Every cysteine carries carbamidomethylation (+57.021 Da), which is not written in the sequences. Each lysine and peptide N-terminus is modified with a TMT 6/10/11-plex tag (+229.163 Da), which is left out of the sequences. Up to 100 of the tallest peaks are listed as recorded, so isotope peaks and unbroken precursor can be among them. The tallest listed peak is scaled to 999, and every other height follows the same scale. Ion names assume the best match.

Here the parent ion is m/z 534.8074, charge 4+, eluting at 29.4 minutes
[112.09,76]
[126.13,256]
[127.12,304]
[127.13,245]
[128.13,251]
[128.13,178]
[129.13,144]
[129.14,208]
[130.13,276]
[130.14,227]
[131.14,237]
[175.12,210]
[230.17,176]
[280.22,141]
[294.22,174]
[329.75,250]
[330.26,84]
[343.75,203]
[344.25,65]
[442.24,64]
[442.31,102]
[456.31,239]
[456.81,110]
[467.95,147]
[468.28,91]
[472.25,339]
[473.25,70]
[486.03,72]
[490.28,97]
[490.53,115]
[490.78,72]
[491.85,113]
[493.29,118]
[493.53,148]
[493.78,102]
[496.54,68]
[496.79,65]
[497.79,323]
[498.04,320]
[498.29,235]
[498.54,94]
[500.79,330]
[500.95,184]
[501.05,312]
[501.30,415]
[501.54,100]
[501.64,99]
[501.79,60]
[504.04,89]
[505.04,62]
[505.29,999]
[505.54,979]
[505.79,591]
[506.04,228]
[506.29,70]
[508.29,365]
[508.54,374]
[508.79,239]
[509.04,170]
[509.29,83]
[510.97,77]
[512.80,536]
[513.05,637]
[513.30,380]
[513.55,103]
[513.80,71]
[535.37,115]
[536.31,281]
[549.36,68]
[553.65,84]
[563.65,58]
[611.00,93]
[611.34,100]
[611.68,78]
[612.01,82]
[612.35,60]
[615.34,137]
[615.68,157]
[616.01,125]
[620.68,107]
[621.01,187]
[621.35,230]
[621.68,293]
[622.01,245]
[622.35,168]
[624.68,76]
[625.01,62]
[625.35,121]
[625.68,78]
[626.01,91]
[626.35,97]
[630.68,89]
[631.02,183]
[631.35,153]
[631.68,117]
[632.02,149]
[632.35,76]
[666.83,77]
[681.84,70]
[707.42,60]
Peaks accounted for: none
Rank 1: no reliable match
Measured neutral mass: 2135.200 Da

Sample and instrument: Species: Homo sapiens. Recorded for this sample: material: vitreous humor. Proteolysis was carried out with trypsin. Mass spectrometer Orbitrap Exploris 480, fragmentation HCD.